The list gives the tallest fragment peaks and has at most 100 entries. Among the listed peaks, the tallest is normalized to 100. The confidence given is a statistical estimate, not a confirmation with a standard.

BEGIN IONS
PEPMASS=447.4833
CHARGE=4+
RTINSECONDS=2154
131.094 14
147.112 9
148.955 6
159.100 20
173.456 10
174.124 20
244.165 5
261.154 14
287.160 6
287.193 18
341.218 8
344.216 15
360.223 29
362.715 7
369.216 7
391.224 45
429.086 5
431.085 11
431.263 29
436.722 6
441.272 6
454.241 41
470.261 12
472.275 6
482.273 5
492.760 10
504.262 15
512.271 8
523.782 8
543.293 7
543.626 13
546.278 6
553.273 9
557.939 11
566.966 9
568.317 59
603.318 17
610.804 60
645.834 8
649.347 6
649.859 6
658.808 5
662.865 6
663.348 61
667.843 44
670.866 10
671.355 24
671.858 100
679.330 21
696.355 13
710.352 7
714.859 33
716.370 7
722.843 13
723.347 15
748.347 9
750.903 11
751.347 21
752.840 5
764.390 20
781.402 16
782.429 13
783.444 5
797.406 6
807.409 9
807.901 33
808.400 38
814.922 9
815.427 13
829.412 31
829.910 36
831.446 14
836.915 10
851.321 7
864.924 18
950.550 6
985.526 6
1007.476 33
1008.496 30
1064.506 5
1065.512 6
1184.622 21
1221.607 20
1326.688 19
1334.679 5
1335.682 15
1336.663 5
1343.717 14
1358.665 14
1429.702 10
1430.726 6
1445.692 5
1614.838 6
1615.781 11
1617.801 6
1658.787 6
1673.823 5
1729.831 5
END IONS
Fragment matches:
z1 131.094
y1 147.112
c2 174.124
y2 244.165
c3 261.154
y3 341.218
c4 360.223
c7²⁺ 362.715
c8²⁺ 391.224
c5 431.263
z4 454.241
y4 470.261
c16³⁺ 553.273
z16³⁺ 557.939
c6 568.317
c12²⁺ 603.318
z11²⁺ 610.804
c13²⁺ 667.843
z12²⁺ 679.330
y6 696.355
z13²⁺ 714.859
z14²⁺ 764.390
y7 797.406
z15²⁺ 807.901
z15²⁺ 13C 808.400
c16²⁺ 829.412
c16²⁺ 13C 829.910
z9 1007.476
z10 1064.506
z10+H 1065.512
z11+H 1221.607
c13 1334.679
z12+H 1358.665
z13+H 1429.702
Best hit: VGSVAHRGEPTPEEPPK
How sure: confident, 99%
Lower-ranked matches: -
Modified residues: none
Theoretical neutral mass: 1785.9010 Da
Precursor error: +1.8 ppm
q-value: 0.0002
Protein match: Tumor necrosis factor alpha-induced protein 3 (Tnfaip3, Q60769)
Residues: 728-744

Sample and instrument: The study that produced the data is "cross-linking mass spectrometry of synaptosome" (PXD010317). The biological material was derived from Mus musculus. Sample conditions: run type: fraction series; strain: C57BL/6; material: hippocampus; extract: synaptosome fraction; treatment: DSSO cross-linking; fraction: SCX fraction 18. The peptides come from proteins digested with trypsin. Measured on LTQ Orbitrap Elite (ETD).